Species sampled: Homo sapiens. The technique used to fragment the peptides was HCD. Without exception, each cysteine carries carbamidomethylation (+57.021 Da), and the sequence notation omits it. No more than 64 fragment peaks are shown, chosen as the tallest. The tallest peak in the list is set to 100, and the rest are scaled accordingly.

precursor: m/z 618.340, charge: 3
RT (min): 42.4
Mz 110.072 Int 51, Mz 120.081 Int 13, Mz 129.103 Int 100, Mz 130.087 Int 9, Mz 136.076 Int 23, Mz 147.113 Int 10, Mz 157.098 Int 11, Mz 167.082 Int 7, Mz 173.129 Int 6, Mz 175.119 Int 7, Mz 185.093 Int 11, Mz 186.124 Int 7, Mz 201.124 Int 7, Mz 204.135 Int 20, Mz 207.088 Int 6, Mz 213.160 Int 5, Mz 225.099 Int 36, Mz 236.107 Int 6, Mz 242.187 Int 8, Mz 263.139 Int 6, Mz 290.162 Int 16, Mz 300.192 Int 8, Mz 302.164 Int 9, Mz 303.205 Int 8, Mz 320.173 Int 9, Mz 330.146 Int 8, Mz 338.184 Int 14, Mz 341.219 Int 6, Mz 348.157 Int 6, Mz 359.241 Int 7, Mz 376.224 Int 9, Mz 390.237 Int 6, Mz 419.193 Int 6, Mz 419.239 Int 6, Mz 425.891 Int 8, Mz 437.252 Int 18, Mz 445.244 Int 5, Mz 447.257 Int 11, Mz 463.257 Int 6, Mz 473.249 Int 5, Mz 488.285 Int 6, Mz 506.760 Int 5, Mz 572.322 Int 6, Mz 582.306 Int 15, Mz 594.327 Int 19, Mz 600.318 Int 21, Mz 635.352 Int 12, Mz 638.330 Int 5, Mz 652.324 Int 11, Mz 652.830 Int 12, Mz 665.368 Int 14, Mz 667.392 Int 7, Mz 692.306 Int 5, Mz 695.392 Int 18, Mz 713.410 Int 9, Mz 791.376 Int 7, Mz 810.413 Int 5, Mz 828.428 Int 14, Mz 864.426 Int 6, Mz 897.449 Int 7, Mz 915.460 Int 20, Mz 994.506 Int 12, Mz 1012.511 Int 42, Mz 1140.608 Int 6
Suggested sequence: HSIVYLKPSYAFGSVGK - confident
Elemental formula: C88H133N21O23 | Monoisotopic mass: 1851.9883 Da | Backbone bonds with an ion: 15 of 16 | Protein match: Peptidyl-prolyl cis-trans isomerase FKBP4 (FKBP4, Q02790) | Protein positions: 216-232 | Species: Homo sapiens | Measured neutral mass: 1851.998 Da
Matched peaks: 110.072 = imm. H | 120.081 = imm. F | 129.103 = y1-H2O+ | 130.087 = y1-NH3+ | 136.076 = imm. Y | 147.113 = y1+ | 157.098 = VG internal | 167.082 = PS-H2O internal | 173.129 = SI-CO internal | 185.093 = PS internal | 186.124 = y2-H2O+ | 201.124 = SI internal | 204.135 = y2+ | 207.088 = b2-H2O+ | 213.160 = IV internal | 225.099 = b2+ | 242.187 = LK internal | 263.139 = VY internal | 300.192 = SIV internal | 303.205 = y3+ | 320.173 = b3-H2O+ | 330.146 = PSY-H2O internal | 338.184 = b3+ | 348.157 = PSY internal | 376.224 = IVY internal | 390.237 = y4+ | 419.193 = PSYA internal | 419.239 = b4-H2O+ | 437.252 = b4+ | 447.257 = y5+ | 463.257 = SIVY internal | 506.760 = y10++ | 572.322 = a5+ | 582.306 = b5-H2O+ | 594.327 = y6+ | 600.318 = b5+ | 665.368 = y7+ | 695.392 = b6-H2O+ | 810.413 = y8-H2O+ | 828.428 = y8+ | 897.449 = y9-H2O+ | 915.460 = y9+ | 994.506 = y10-H2O+ | 1012.511 = y10+ | 1140.608 = y11+